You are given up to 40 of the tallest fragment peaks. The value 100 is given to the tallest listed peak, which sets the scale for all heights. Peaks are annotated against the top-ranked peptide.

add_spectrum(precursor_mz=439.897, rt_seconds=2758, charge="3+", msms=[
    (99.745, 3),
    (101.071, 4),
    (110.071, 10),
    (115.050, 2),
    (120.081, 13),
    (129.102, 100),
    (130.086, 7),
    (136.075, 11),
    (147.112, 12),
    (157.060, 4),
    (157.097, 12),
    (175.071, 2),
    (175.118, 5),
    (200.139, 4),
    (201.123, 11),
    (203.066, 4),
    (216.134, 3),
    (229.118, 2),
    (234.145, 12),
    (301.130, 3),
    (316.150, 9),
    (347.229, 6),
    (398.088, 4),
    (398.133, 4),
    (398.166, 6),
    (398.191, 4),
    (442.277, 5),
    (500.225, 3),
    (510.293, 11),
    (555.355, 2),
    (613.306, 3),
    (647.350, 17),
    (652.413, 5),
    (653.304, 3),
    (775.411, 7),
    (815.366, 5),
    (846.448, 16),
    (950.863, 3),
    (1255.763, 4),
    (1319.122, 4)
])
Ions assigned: {"147.11": "y1 +K", "234.15": "y2 +S", "347.23": "y3 +L", "510.29": "y4 +Y", "647.35": "y5 +H", "775.41": "y6 +Q", "846.45": "y7 +A", "157.10": "b2 +GV", "130.09": "y1-NH3", "129.10": "a2", "216.13": "a3", "175.07": "SD-CO internal", "201.12": "LS internal", "203.07": "SD internal", "229.12": "DL internal", "301.13": "HY internal", "316.15": "SDL internal", "500.23": "AQHY internal", "101.07": "immonium Q", "110.07": "immonium H", "136.08": "immonium Y"}
Call: GVSDLAQHYLSK
Confidence: very strong
Formula: C58H92N16O19 | Bond coverage: 8 of 11 | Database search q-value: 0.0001 | Organism: Schistosoma mansoni | Measured neutral mass: 1316.669 Da | Residues the ladder does not order: G1-V2, S3-L5

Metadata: Sample from Schistosoma mansoni. Reanalysis of shotgun proteomics data from dissected esophageal fragments of adult Schistosoma mansoni worms, aimed at characterising esophageal gland proteins (such as MEG proteins) as potential vaccine antigens. The original design compared esophageal fragments with the posterior male body as a reference proteome. The sample was digested using trypsin. The instrument was Q Exactive HF.